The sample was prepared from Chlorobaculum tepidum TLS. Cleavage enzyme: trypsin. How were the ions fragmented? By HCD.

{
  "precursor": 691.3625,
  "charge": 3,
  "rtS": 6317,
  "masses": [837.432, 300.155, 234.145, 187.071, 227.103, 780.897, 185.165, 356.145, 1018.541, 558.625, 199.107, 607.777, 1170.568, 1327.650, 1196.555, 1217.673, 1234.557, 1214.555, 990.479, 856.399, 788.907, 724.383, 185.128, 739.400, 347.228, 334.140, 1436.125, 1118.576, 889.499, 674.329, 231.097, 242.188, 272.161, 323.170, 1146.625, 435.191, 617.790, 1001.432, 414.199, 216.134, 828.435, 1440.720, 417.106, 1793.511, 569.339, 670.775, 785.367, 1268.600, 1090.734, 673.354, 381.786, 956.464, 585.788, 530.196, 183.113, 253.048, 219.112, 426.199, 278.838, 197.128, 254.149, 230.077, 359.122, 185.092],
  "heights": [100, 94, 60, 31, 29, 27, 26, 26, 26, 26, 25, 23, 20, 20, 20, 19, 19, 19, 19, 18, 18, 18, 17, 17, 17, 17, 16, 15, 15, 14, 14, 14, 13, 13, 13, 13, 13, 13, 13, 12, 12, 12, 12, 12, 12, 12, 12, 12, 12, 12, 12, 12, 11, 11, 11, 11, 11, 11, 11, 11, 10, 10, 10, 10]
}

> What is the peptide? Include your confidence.
ADLVPEETAKEAQTEIISK
Est. probability: 0.99

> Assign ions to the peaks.
234.15: y(2)
347.23: y(3)
889.50: y(8)
1018.54: y(9)
1146.63: y(10)
1217.67: y(11)
724.38: y(13)++
788.91: y(14)++
837.43: y(15)++
187.07: b(2)
300.16: b(3)
216.13: y(2)-H2O
828.44: y(15)-H2O++
272.16: a(3)
356.15: int PEE

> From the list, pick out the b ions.
b2 and b3.